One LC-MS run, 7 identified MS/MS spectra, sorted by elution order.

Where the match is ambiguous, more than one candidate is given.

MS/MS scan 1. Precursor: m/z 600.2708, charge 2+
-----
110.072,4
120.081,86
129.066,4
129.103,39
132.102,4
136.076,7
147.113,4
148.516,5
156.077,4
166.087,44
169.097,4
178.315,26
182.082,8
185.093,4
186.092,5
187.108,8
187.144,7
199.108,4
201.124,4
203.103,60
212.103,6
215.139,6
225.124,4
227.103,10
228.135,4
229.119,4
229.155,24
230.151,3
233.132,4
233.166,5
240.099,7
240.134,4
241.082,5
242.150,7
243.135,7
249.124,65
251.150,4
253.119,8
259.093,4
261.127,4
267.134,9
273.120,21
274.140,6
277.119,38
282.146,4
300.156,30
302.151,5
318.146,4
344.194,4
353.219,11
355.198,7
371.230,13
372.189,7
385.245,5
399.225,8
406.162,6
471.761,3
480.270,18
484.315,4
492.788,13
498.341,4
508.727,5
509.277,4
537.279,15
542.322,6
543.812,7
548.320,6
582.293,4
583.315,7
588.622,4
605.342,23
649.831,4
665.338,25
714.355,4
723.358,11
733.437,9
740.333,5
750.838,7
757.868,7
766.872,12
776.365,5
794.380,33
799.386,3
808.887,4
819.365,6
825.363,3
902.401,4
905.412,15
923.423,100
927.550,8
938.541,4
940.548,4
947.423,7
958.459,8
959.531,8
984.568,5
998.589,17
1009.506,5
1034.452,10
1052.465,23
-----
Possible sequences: {"FEEEQRAGSF": "99%"}
Species: Homo sapiens
Order taken from the database: A7-G8
Peak annotations:
- y8+, 923.423
- imm. F, 120.081
- a2+, 249.124
- y1+, 166.087
- b2+, 277.119
- y7+, 794.380
- y6+, 665.338
- y9+, 1052.465
- y8-H2O+, 905.412
- y5+, 537.279
- b9+, 1034.452
- y2+, 253.119
- b8+, 947.423
- b3+, 406.162
- b6+, 819.365
- EE-H2O internal, 241.082
- y7-H2O+, 776.365
- b9-H2O++, 508.727
- AG internal, 129.066
- EE internal, 259.093

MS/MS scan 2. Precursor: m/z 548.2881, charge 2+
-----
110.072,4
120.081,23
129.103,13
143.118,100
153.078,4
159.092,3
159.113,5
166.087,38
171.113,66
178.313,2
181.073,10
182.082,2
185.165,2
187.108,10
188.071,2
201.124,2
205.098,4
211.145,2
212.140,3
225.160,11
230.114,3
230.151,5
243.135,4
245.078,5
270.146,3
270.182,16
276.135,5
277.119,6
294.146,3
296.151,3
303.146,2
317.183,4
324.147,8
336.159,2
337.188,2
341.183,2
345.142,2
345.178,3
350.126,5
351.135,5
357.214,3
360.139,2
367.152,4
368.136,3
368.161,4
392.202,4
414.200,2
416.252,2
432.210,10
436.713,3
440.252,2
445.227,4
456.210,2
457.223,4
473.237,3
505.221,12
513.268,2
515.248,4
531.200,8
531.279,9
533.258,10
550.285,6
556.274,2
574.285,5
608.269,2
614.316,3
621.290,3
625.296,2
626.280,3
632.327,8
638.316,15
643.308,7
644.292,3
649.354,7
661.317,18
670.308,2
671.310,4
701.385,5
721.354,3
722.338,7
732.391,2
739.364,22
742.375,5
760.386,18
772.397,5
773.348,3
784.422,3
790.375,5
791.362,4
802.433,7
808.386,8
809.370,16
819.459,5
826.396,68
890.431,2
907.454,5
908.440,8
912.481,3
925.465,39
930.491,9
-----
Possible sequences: {"GIVSTKDTQF": "99%"}
Species: Homo sapiens
Order taken from the database: G1-I2, K6-D7
Peak annotations:
- a2+, 143.118
- y7+, 826.396
- b2+, 171.113
- y8+, 925.465
- y1+, 166.087
- imm. F, 120.081
- y6+, 739.364
- y7-NH3+, 809.370
- b3+, 270.182
- y5+, 638.316
- VS internal, 187.108
- STKD internal, 432.210
- b9+, 930.491
- y8-NH3+, 908.440
- y7-H2O+, 808.386
- b8+, 802.433
- y6-NH3+, 722.338
- y2-NH3+, 277.119
- y2-H2O+, 276.135
- TK internal, 230.151
- VS-CO internal, 159.113
- b7+, 701.385
- y8-H2O+, 907.454
- STK internal, 317.183
- b8-H2O+, 784.422
- y5-NH3+, 621.290
- TKD internal, 345.178
- b9-H2O+, 912.481
- b4+, 357.214
- TK-H2O internal, 212.140
- TQ internal, 230.114
- KDTQ internal, 473.237
- y6-H2O+, 721.354
- y2+, 294.146
- DTQ internal, 345.142
- b5-H2O+, 440.252
- VSTK internal, 416.252

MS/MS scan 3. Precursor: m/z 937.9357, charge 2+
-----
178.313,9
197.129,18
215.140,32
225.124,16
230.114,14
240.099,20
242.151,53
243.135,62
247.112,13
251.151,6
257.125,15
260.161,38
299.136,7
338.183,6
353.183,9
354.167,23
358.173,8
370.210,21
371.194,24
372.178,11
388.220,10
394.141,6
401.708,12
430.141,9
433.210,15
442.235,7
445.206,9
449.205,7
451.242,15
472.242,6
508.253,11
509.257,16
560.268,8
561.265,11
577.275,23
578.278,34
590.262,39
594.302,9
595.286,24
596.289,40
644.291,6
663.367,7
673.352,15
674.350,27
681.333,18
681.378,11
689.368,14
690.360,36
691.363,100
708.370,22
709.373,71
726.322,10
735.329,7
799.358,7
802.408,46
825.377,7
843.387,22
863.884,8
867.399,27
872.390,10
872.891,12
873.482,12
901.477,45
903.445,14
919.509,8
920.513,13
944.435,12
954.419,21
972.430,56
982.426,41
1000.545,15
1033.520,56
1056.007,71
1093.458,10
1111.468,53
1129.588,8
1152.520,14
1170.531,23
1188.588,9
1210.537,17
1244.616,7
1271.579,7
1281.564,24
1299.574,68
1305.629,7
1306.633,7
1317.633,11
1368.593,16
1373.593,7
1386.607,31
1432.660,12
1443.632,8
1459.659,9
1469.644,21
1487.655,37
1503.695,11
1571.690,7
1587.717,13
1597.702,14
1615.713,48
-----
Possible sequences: {"ELEADEREPTESTQQL": "99%"}
Species: Homo sapiens
Order taken from the database: E1-L2, P9-T10
Peak annotations:
- b11+, 1299.574
- b2+, 243.135
- b8+, 972.430
- y2-H2O+, 242.151
- b14+, 1615.713
- y2+, 260.161
- b13+, 1487.655
- a2+, 215.140
- b12+, 1386.607
- y3-NH3+, 371.194
- b11-H2O+, 1281.564
- b3-H2O+, 354.167
- b10+, 1170.531
- b7+, 843.387
- b13-H2O+, 1469.644
- y3-H2O+, 370.210
- b8-H2O+, 954.419
- b12-H2O+, 1368.593
- b2-H2O+, 225.124
- b14-H2O+, 1597.702
- y8+, 903.445
- b10-H2O+, 1152.520
- a14+, 1587.717
- b15++ M+1, 872.891
- y12+, 1432.660
- a8+, 944.435
- y13+, 1503.695
- y11+, 1317.633
- b3+, 372.178
- y3+, 388.220
- b15++, 872.390
- a13+, 1459.659
- y10+, 1188.588
- STQQ internal, 445.206
- TQQ internal, 358.173
- b15-NH3++, 863.884
- b14-H2O++, 799.358
- b7-H2O+, 825.377
- a11+, 1271.579
- b13-H2O++, 735.329
- y4-NH3+, 472.242
- PTESTQ internal, 644.291

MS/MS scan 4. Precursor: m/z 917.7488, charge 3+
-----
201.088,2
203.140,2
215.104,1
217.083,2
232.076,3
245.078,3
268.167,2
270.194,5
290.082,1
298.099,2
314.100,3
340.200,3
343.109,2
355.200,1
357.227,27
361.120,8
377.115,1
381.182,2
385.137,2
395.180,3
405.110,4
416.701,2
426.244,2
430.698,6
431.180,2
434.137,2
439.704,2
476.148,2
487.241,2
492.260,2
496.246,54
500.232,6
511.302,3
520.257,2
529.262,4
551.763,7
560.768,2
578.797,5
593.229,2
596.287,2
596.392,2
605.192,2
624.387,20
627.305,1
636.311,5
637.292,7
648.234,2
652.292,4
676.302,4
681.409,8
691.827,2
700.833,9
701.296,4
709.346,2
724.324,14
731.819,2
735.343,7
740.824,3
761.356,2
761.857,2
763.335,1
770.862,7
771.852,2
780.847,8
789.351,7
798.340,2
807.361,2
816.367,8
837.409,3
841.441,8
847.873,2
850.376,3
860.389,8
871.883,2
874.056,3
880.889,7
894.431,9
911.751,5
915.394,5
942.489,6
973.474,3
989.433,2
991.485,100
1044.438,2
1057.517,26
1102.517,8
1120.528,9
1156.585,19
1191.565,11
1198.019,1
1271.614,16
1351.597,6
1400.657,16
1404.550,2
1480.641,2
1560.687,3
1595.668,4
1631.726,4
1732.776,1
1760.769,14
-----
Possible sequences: {"RLSPGLGC(cam)TDVDEC(cam)AEPGLSHC(cam)HAL": "99%"}
Species: Homo sapiens
Order taken from the database: R1-L2, P4-G5, A24-L25
Peak annotations:
- y9+, 991.485
- y9++, 496.246
- b3+, 357.227
- b10+, 1057.517
- b6+, 624.387
- b11+, 1156.585
- b12+, 1271.614
- b13+, 1400.657
- b16+, 1760.769
- y6+, 724.324
- y11+, 1191.565
- y10+, 1120.528
- y8+, 894.431
- b13++, 700.833
- b8+, 841.441
- b15++, 816.367
- y10-H2O+, 1102.517
- EC(cam)A internal, 361.120
- b14++, 780.847
- b7+, 681.409
- y10-H2O++, 551.763
- b16++, 880.889
- y5+, 637.292
- y12+, 1351.597
- y4+, 500.232
- b9+, 942.489
- b2+, 270.194
- b11++, 578.797
- precursor-H2O+++, 911.751
- b12++, 636.311
- b10++, 529.262
- y14+, 1595.668
- PGLSHC(cam) internal, 652.292
- b15+, 1631.726
- DEC(cam) internal, 405.110
- y12++, 676.302
- y3+, 340.200
- b5+, 511.302
- DE internal, 245.078
- y9-H2O+, 973.474
- C(cam)A internal, 232.076
- y7+, 837.409
- y13++, 740.824
- b14+, 1560.687
- y10++, 560.768
- b15-H2O++, 807.361
- EC(cam)A-H2O internal, 343.109
- y14++, 798.340
- a6+, 596.392
- AE internal, 201.088
- y11++, 596.287
- y13+, 1480.641
- b16-H2O++, 871.883
- GC(cam)TD internal, 434.137
- y13-H2O++, 731.819
- PGLSH internal, 492.260
- b13-H2O++, 691.827
- y15++, 847.873
- y9-H2O++, 487.241
- PGL internal, 268.167
- HC(cam) internal, 298.099
- DEC(cam)A internal, 476.148
- b10-H2O++, 520.257
- TD internal, 217.083
- TDVD internal, 431.180
- y2+, 203.140
- b12-H2O++, 627.305
- C(cam)TD internal, 377.115
- y22++, 1198.019
- LSPG internal, 355.200
- a16+, 1732.776
- DV internal, 215.104
- EC(cam) internal, 290.082

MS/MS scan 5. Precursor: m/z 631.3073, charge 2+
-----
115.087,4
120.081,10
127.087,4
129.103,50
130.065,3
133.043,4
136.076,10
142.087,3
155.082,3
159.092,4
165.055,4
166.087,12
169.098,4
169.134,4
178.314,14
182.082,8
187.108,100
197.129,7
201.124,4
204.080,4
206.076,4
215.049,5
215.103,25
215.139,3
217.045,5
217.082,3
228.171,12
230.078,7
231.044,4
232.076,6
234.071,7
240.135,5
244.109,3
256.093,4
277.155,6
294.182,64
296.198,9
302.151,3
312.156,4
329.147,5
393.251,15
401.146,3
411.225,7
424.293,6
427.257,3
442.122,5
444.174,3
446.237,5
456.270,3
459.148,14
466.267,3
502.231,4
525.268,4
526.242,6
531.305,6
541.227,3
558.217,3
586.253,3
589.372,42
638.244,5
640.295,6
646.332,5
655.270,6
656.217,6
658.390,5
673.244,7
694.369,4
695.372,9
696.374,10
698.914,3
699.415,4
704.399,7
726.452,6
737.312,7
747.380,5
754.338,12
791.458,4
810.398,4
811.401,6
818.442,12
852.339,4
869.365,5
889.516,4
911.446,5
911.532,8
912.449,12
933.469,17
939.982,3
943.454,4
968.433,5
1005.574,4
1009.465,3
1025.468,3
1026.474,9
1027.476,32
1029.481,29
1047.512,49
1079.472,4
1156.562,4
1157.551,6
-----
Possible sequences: {"DVNDNDPVVKF": "99%"}
Species: Homo sapiens
Order taken from the database: D1-V2, P7-V8
Peak annotations:
- a2+, 187.108
- y2+, 294.182
- y9+, 1047.512
- y5+, 589.372
- b2+, 215.103
- y8+, 933.469
- y3+, 393.251
- NDND internal, 459.148
- y7+, 818.442
- y1+, 166.087
- VK internal, 228.171
- imm. F, 120.081
- PVV internal, 296.198
- DPVV internal, 411.225
- ND internal, 230.078
- y6+, 704.399
- PV internal, 197.129
- b6+, 673.244
- y2-NH3+, 277.155
- b6-NH3+, 656.217
- PVVK internal, 424.293
- b8+, 869.365
- b9+, 968.433
- b3+, 329.147
- DPV internal, 312.156
- b8-NH3+, 852.339
- PV-CO internal, 169.134
- b5+, 558.217
- b4+, 444.174

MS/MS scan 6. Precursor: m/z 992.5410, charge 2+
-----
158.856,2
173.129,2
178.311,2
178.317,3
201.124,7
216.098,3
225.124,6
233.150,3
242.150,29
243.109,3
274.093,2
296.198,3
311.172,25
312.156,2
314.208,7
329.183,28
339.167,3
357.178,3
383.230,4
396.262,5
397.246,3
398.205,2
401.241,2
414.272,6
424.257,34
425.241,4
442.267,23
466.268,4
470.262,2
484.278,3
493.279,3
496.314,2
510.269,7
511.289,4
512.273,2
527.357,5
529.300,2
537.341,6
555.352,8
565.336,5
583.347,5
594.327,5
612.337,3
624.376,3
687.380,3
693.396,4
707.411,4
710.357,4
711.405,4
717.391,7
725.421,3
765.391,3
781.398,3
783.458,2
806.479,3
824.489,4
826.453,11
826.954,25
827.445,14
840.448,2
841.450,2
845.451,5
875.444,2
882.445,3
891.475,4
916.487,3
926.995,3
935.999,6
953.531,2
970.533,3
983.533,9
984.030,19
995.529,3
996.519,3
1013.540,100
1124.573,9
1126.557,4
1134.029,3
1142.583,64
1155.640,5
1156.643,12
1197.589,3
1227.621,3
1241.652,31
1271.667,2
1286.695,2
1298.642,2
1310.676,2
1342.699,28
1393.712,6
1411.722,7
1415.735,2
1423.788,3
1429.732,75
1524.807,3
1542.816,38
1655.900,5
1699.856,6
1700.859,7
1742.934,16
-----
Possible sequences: {"IQSIISTVEPAQRQEATL": "99%"}
Species: Homo sapiens
Order taken from the database: Q14-A16
Peak annotations:
- y9+, 1013.540
- y13+, 1429.732
- y10+, 1142.583
- y14+, 1542.816
- b4-H2O+, 424.257
- y11+, 1241.652
- b2+, 242.150
- y12+, 1342.699
- b3+, 329.183
- b3-H2O+, 311.172
- b4+, 442.267
- precursor-NH3++, 984.030
- y16+, 1742.934
- y7-H2O+, 827.445
- precursor-H2O++, 983.533
- y10-H2O+, 1124.573
- b5+, 555.352
- SII internal, 314.208
- y6+, 717.391
- y13-H2O+, 1411.722
- SI internal, 201.124
- y17++, 935.999
- a4+, 414.272
- b5-H2O+, 537.341
- b2-NH3+, 225.124
- y15+, 1655.900
- y7+, 845.451
- a5+, 527.357
- PAQRQE internal, 710.357
- b4-NH3+, 425.241
- b8-H2O+, 824.489
- b6-H2O+, 624.376
- SII-H2O internal, 296.198
- QS internal, 216.098
- b7-H2O+, 725.421
- y9-NH3+, 996.519
- y9-H2O+, 995.529
- b17++, 926.995
- b13+, 1423.788
- y2+, 233.150
- y8+, 916.487
- y14-H2O+, 1524.807
- SI-CO internal, 173.129
- SIIS internal, 401.241
- b9-H2O+, 953.531
- b3-NH3+, 312.156

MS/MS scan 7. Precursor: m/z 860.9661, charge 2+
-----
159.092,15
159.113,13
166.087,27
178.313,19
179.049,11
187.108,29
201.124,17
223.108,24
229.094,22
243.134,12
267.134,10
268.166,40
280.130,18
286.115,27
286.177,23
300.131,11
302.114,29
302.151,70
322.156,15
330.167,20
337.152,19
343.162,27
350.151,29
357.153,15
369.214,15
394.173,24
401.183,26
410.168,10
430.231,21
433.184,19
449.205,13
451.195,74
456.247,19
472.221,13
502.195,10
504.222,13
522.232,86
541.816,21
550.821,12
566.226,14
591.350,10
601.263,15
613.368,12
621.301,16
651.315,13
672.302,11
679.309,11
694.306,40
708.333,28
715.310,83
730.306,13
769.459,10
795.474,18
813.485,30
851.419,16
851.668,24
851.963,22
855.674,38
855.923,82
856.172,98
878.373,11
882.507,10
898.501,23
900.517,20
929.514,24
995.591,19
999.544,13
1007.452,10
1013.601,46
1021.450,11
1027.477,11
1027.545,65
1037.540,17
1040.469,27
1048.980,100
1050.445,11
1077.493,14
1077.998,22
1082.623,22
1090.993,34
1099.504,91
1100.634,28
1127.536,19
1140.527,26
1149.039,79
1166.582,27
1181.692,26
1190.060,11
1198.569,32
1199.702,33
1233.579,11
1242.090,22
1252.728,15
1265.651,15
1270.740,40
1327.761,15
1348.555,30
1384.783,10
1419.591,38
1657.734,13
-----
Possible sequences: {"VGLGGTKSISISVAGGGGGF": "99%"}
Species: Homo sapiens
Order taken from the database: V1-K7, S8-I9
Peak annotations:
- y7+, 522.232
- y6+, 451.195
- b11+, 1013.601
- b14+, 1270.740
- b13+, 1199.702
- b9+, 813.485
- y9+, 708.333
- b12+, 1100.634
- y1+, 166.087
- b13-H2O+, 1181.692
- y2+, 223.108
- y5+, 394.173
- b12-H2O+, 1082.623
- GGGG internal, 229.094
- precursor-H2O++, 851.963
- b12-H2O++, 541.816
- b10+, 900.517
- b11-H2O+, 995.591
- y4+, 337.152
- b9-H2O+, 795.474
- y3+, 280.130
- y8+, 621.301
- b14-H2O+, 1252.728
- b15+, 1327.761
- b12++, 550.821
- b7+, 613.368
- b16+, 1384.783
- b13-H2O++, 591.350
- b10-H2O+, 882.507

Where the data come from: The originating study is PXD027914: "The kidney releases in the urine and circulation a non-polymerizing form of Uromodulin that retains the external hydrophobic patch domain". Origin (species): Homo sapiens. Immunoprecipitation with anti-THP+EHP antibody; urea denaturation, TCEP reduction, chloroacetamide alkylation, PNGase F deglycosylation, trypsin/LysC or chymotrypsin digestion, C18 cleanup; Orbitrap Fusion Lumos (CID or EThcD) or Exploris 480 with FAIMS. Sample details: method: Orbitrap Fusion Lumos, chymotrypsin digest, EThcD. The enzyme used for digestion was chymotrypsin. Fragmentation | HCD.